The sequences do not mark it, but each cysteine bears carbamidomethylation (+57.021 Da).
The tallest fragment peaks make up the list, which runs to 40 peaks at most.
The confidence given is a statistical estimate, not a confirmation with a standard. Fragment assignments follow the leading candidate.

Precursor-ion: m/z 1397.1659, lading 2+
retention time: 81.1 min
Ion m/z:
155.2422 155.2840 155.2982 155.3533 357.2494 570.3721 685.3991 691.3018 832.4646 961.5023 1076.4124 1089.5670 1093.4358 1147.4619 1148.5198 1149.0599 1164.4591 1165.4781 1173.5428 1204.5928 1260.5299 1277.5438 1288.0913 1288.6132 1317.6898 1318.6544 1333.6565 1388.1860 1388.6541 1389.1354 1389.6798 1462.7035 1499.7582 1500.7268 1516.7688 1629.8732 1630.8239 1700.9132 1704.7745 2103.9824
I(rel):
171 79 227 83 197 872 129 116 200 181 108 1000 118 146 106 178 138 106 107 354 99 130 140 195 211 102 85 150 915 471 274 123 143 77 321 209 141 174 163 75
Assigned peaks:
m/z 357.2494: y3+
m/z 570.3721: y5+
m/z 685.3991: y6+
m/z 832.4646: y7+
m/z 961.5023: y8+
m/z 1089.5670: y10+
m/z 1204.5928: y11+
m/z 1317.6898: y12+
m/z 1516.7688: y14+
m/z 1629.8732: y15+
m/z 1700.9132: y16+
m/z 1173.5428: y21++
m/z 1288.0913: y23++
m/z 691.3018: b6+
m/z 1093.4358: b9+
m/z 1164.4591: b10+
m/z 1277.5438: b11+
m/z 1704.7745: b15+
m/z 1499.7582: y14-NH3+
m/z 1076.4124: b9-NH3+
m/z 1147.4619: b10-NH3+
m/z 1260.5299: b11-NH3+
m/z 1388.1860: p-H2O++
m/z 1388.6541: p-NH3++
Peptide call: FATQNECNQAIQALDGAEFDGRPLK (high)
Modifications: only the fixed ones
Mass error: -0.6 ppm
Intensity explained: 72%
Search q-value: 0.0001

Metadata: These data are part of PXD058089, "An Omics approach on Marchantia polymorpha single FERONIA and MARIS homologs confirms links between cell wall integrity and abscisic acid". Origin (species): Marchantia polymorpha. Sample conditions: run type: fraction series; material: thallus with rhizoids; pooled conditions: Tak-1, Tak-2, Mpfer-1, Mpmri-1; extract: strong cation exchange fractionation; fraction: SCX fraction 7. The protease here was trypsin. Spectra were acquired by HCD fragmentation; the instrument was Q Exactive Plus.